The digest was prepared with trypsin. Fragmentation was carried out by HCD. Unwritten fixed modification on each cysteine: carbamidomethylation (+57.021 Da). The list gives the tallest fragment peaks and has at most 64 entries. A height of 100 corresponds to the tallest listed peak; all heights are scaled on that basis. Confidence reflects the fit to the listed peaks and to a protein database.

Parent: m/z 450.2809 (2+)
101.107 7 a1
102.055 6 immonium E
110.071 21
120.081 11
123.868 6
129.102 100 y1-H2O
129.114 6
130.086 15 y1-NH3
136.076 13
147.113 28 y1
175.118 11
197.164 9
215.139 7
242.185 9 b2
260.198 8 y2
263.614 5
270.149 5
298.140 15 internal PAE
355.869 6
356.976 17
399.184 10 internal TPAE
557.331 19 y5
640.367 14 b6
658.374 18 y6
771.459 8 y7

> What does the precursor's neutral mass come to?
Computed: 898.547 Da. Method: (m/z − 1.00728) × 2.

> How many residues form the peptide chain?
8 residues long.

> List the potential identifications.
KLTPAEIK
P(correct): 99%
Close rivals: none in contention